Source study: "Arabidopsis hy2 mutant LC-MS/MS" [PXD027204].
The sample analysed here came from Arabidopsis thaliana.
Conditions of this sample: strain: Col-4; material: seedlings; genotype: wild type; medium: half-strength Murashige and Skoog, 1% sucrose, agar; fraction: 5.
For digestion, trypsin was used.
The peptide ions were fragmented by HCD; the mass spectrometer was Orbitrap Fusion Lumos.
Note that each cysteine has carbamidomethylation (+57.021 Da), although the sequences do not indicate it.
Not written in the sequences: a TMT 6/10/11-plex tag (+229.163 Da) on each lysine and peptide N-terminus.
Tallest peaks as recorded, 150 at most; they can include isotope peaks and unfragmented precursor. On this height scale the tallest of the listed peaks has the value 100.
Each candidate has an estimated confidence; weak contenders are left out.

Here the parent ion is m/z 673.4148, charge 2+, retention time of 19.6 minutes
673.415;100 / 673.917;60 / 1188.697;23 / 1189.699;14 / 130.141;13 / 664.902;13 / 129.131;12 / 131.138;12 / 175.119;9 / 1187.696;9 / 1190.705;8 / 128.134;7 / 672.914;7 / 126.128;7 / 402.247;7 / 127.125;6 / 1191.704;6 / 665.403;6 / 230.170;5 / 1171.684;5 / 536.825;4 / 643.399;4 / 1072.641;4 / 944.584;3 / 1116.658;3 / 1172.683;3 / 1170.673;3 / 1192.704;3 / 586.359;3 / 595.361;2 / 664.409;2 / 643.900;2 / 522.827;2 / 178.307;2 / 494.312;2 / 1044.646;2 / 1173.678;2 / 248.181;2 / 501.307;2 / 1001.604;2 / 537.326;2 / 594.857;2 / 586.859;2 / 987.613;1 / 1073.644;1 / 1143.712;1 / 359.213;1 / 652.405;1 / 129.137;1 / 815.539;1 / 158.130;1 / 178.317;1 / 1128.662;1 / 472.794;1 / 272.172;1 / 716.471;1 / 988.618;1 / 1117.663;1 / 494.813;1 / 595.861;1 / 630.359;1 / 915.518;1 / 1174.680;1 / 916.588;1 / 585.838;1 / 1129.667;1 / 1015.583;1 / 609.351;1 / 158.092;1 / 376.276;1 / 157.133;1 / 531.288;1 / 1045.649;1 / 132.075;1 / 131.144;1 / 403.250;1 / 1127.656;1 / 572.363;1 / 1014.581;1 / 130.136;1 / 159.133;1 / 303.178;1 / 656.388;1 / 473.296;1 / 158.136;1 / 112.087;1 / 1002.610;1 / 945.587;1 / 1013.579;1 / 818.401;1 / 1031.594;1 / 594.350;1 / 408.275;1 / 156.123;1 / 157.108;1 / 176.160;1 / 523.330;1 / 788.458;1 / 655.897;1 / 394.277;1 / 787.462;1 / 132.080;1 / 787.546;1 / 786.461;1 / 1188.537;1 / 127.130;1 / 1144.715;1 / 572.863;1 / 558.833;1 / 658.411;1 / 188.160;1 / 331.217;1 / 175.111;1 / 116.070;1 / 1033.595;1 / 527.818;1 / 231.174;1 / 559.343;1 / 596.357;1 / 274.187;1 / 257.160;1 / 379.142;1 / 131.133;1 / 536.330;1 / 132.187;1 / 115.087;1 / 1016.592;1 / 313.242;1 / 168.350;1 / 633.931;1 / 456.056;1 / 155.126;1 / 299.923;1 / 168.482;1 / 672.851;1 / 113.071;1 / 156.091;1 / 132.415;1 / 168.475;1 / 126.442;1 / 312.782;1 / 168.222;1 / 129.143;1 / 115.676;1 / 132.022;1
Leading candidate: EKVEGAVR, secure
PTMs: only the fixed ones; Chemical formula: C53[13C]8H106N14[15N]2O17; Monoisotopic mass: 1344.8131 Da; Precursor error: +1.4 ppm; Intensity explained: 70%; Cleavages seen: 7 of 7; Precursor neutral mass: 1344.815 Da; Order not shown by the fragments: none
Ions assigned:
y1: 175.119
y2: 274.187
y4: 402.247
y5: 531.288
y6: 630.359
y7: 987.613
y7²⁺: 494.312
b1: 359.213
b2: 716.471
b3: 815.539
b4: 944.584
b4²⁺: 472.794
b5: 1001.604
b5²⁺: 501.307
b6: 1072.641
b6²⁺: 536.825
b7²⁺: 586.359
y1-H2O: 157.108
y1-NH3: 158.092
y2-NH3: 257.160
b6-H2O²⁺: 527.818
a1: 331.217
a3: 787.546
a4: 916.588
a6: 1044.646
precursor-H2O²⁺: 664.409
precursor-NH3²⁺: 664.902
precursor²⁺: 673.415
internal KVEG: 643.399
imm(R-NH3): 112.087
whole tag: 230.170
reporter ion: 126.128
reporter ion: 127.125
reporter ion: 127.130
reporter ion: 128.134
reporter ion: 129.131
reporter ion: 129.137
reporter ion: 129.143
reporter ion: 130.136
reporter ion: 130.141
reporter ion: 131.133
reporter ion: 131.138
reporter ion: 131.144
whole tag+i: 231.174
y4+i: 403.250
b4²⁺+i: 473.296
y7²⁺+i: 494.813
b6²⁺+i: 537.326
b7²⁺+i: 586.859
precursor-NH3²⁺+i: 665.403
precursor²⁺+i: 673.917
b4+i: 945.587
y7+i: 988.618
b5+i: 1002.610
a6+i: 1045.649
b6+i: 1073.644